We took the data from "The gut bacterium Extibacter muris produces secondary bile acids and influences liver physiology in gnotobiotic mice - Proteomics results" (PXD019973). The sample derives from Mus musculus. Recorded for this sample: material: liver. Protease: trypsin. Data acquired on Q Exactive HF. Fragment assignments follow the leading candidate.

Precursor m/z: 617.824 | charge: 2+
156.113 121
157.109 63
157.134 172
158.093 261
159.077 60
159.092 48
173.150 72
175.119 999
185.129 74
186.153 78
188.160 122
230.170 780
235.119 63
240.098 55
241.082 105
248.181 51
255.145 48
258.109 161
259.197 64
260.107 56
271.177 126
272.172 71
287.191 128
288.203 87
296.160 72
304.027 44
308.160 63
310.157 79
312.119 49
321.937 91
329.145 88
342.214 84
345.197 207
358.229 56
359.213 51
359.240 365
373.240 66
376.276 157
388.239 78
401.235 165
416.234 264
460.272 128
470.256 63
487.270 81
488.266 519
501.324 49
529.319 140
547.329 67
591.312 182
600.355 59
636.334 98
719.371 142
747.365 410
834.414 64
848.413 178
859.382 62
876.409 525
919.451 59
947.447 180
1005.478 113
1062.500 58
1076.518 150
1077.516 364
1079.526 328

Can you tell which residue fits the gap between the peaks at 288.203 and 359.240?
For a gap of 71.037, the match is alanine (A), with residue mass 71.037.

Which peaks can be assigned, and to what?
175.119,y1
288.203,y2
359.240,y3
834.414,y7
287.191,b1
401.235,b2
488.266,b3
747.365,b5
876.409,b6
947.447,b7
157.109,y1-18
158.093,y1-17
271.177,y2-17
342.214,y3-17
470.256,b3-18
859.382,b6-17
259.197,a1
373.240,a2
460.272,a3
719.371,a5
848.413,a6
919.451,a7
157.134,internal AL-28
185.129,internal AL
240.098,internal QE-18
258.109,internal QE
260.107,internal MQ
329.145,internal QEA
230.170,whole tag

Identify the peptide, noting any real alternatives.
(+229.16)-GNSMQEALR 0.99